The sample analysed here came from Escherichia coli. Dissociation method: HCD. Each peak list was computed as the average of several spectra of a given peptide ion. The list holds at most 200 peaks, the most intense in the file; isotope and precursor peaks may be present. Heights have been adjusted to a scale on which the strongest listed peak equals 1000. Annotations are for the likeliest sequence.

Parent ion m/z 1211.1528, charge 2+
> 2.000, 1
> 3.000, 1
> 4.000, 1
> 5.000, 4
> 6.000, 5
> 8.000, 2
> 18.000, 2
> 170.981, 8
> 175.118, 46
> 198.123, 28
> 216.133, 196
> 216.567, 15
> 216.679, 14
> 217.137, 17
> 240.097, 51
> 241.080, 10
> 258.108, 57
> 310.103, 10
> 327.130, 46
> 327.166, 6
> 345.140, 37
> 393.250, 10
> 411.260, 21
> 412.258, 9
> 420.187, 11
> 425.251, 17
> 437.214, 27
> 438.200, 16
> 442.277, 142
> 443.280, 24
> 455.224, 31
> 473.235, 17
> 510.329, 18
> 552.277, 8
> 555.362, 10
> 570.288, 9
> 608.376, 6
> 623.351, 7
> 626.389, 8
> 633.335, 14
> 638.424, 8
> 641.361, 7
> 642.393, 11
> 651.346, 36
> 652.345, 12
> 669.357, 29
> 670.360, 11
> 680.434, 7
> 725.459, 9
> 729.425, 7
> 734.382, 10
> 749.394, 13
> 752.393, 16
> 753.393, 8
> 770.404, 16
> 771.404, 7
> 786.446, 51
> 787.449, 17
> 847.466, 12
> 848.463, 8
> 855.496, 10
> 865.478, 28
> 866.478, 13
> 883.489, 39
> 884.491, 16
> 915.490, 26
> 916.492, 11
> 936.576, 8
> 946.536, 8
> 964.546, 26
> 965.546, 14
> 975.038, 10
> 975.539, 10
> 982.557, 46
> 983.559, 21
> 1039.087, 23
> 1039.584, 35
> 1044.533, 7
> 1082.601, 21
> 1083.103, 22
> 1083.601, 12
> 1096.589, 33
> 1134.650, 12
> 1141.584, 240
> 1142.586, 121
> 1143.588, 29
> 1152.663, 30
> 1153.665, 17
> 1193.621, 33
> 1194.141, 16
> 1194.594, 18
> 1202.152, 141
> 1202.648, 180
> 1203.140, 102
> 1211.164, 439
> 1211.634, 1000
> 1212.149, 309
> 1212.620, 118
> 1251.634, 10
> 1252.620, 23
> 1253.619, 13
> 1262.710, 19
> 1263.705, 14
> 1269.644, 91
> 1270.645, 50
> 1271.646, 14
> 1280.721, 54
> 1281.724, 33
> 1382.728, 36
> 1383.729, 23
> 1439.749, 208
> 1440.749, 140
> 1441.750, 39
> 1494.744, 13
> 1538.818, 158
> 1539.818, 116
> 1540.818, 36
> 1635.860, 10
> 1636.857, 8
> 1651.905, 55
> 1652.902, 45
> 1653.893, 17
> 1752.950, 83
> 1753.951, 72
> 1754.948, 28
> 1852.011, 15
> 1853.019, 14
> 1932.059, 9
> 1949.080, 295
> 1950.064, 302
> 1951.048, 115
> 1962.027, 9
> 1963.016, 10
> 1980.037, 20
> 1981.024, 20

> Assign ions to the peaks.
175.118 (y1), 442.277 (y4), 555.362 (y5), 642.393 (y6), 729.425 (y7), 786.446 (y8), 915.490 (y9), 1044.533 (y10), 1141.584 (y11), 1269.644 (y12), 1382.728 (y13), 1439.749 (y14), 1538.818 (y15), 1651.905 (y16), 1752.950 (y17), 1852.011 (y18), 1949.080 (y19), 975.038 (y19++), 1039.087 (y20++), 1082.601 (y21++), 258.108 (b2), 345.140 (b3), 473.235 (b4), 570.288 (b5), 669.357 (b6), 770.404 (b7), 883.489 (b8), 982.557 (b9), 1039.584 (b10), 1152.663 (b11), 1280.721 (b12), 1635.860 (b15), 1980.037 (b19), 425.251 (y4-NH3), 1251.634 (y12-H2O), 1252.620 (y12-NH3), 1932.059 (y19-NH3), 240.097 (b2-H2O), 241.080 (b2-NH3), 327.130 (b3-H2O), 455.224 (b4-H2O), 552.277 (b5-H2O), 651.346 (b6-H2O), 752.393 (b7-H2O), 865.478 (b8-H2O), 964.546 (b9-H2O), 1134.650 (b11-H2O), 1262.710 (b12-H2O), 1962.027 (b19-H2O), 641.361 (a6), 855.496 (a8), 1202.152 (precursor-H2O++), 1211.164 (precursor++), 198.123 (SK-H2O internal), 216.133 (SK internal), 411.260 (PVTI internal), 412.258 (SKPV internal), 510.329 (PVTIV internal), 217.137 (SK internal isotope), 443.280 (y4 isotope), 652.345 (b6-H2O isotope), 670.360 (b6 isotope), 753.393 (b7-H2O isotope), 771.404 (b7 isotope), 787.449 (y8 isotope), 866.478 (b8-H2O isotope), 884.491 (b8 isotope), 916.492 (y9 isotope), 965.546 (b9-H2O isotope), 975.539 (y19++ isotope), 983.559 (b9 isotope), 1083.103 (y21++ isotope), 1083.601 (y21++ 2nd isotope), 1142.586 (y11 isotope), 1143.588 (y11 2nd isotope), 1153.665 (b11 isotope), 1202.648 (precursor-H2O++ isotope), 1203.140 (precursor-H2O++ 2nd isotope), 1253.619 (y12-NH3 isotope), 1263.705 (b12-H2O isotope), 1270.645 (y12 isotope), 1271.646 (y12 2nd isotope), 1281.724 (b12 isotope), 1383.729 (y13 isotope), 1440.749 (y14 isotope), 1441.750 (y14 2nd isotope), 1539.818 (y15 isotope), 1540.818 (y15 2nd isotope), 1636.857 (b15 isotope), 1652.902 (y16 isotope), 1653.893 (y16 2nd isotope), 1753.951 (y17 isotope), 1754.948 (y17 2nd isotope), 1853.019 (y18 isotope), 1950.064 (y19 isotope), 1951.048 (y19 2nd isotope), 1963.016 (b19-H2O isotope), 1981.024 (b19 isotope)

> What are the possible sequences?
EQSKPVTIVGLQPEEGSSIPGIR, 99%

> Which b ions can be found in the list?
b2, b3, b4, b5, b6, b7, b8, b9, b10, b11, b12, b15 and b19.

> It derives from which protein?
Cysteine synthase B (cysM, P16703), residues 188 to 210.